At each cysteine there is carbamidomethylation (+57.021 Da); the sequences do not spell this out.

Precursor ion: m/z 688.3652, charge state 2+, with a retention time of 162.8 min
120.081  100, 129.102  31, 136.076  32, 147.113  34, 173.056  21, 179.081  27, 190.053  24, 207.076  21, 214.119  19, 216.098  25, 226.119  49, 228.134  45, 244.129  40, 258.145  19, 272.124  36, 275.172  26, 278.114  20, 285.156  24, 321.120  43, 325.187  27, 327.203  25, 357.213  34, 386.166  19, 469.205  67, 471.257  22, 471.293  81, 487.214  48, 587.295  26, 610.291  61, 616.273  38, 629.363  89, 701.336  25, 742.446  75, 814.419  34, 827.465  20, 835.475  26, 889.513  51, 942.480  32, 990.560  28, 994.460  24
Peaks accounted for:
* 147.113 = y1
* 275.172 = y2
* 471.293 = y4
* 629.363 = y6
* 742.446 = y7
* 889.513 = y8
* 990.560 = y9
* 272.124 = b2
* 386.166 = b3
* 487.214 = b4
* 129.102 = y1-H2O
* 258.145 = y2-NH3
* 357.213 = y3-NH3
* 469.205 = b4-H2O
* 616.273 = b5-H2O
* 244.129 = a2
* 216.098 = internal NT
* 228.134 = internal IN
* 325.187 = internal PVQ
* 120.081 = imm. F
Peptide call: [Carbamyl]-DINTFLGTPVQK 99%
PTMs: carbamylation on the N-terminus
Precursor mass error: +1.1 ppm
Backbone bonds with an ion: 8 of 11
Source protein: Proliferation marker protein Ki-67 (MKI67, P46013)
Protein positions: 1794-1805
Measured neutral mass: 1374.716 Da

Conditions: The sample is from Homo sapiens. Protease used: trypsin. Acquired with HCD fragmentation.